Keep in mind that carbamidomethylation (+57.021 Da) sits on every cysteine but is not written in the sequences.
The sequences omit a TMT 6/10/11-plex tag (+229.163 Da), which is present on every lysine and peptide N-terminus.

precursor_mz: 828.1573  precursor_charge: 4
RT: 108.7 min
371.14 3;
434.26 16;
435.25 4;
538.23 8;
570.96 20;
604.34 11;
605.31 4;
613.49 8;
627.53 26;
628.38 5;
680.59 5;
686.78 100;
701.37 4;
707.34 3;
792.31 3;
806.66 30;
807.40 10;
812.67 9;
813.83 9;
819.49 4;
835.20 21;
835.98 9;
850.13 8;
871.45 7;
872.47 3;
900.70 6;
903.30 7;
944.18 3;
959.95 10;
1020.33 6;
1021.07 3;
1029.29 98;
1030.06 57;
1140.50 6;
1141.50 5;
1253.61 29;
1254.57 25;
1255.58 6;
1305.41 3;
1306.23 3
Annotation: 434.26 = b2, 435.25 = b2+i, 538.23 = y15³⁺, 570.96 = b10²⁺, 604.34 = b4, 605.31 = b4+i, 627.53 = b11²⁺, 686.78 = y20³⁺, 701.37 = b5, 806.66 = y15²⁺, 812.67 = b15-H2O²⁺, 835.20 = y16²⁺, 850.13 = b16²⁺, 871.45 = b7, 872.47 = b7+i, 900.70 = y17²⁺, 944.18 = y18²⁺, 1029.29 = y20²⁺, 1140.50 = b10, 1141.50 = b10+i, 1253.61 = b11, 1254.57 = b11+i, 1305.41 = y26²⁺
Sequence: GFP(ox)GPP(ox)GPDGLP(ox)GSMGPP(ox)GTP(ox)SVDHGFLVTR [15%] / GFP(ox)GPP(ox)GPDGLP(ox)GSMGP(ox)P(ox)GTPSVDHGFLVTR [15%]

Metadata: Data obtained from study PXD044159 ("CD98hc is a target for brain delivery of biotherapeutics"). Sample species: Homo sapiens. Digestion was done with trypsin. Fragmentation was carried out by CID, with Orbitrap Fusion as the instrument. Fragment masses are of low resolution, good to about 0.5 m/z.